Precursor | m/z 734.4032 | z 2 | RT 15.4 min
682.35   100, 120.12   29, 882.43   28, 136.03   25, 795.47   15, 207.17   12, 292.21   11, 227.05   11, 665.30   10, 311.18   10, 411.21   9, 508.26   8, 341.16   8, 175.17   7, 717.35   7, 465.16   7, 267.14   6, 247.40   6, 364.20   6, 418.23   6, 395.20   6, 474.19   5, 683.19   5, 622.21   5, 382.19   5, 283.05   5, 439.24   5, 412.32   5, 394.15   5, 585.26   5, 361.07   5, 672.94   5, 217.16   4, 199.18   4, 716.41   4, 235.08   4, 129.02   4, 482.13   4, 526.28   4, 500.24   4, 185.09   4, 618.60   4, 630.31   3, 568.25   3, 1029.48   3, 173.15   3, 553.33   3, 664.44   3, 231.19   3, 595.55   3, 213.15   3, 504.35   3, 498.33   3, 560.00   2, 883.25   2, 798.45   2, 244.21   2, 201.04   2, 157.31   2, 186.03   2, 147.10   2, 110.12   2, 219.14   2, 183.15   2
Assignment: AGYFFSIPPSIIR (confidence 0.99)
PTMs: none
Mass error: -0.2 ppm
Backbone bonds with an ion: 8 of 12
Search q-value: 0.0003
Precursor neutral mass: 1466.792 Da
Order not fixed by the main ion series: A1-G2, P9-I12
Identified fragments:
120.12 → imm(F)
129.02 → b2
136.03 → imm(Y)
175.17 → y1
292.21 → b3
411.21 → a4
439.24 → b4
585.26 → y5
664.44 → y6-H2O
665.30 → y6-NH3
682.35 → y6
683.19 → y6 iso1
795.47 → y7
882.43 → y8
1029.48 → y9

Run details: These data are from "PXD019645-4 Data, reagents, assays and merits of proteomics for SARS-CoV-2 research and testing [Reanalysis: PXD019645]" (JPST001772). Digestion of the proteins employed trypsin. Run on Orbitrap Fusion Lumos. Low-resolution MS/MS; allow 0.5 m/z on fragment masses.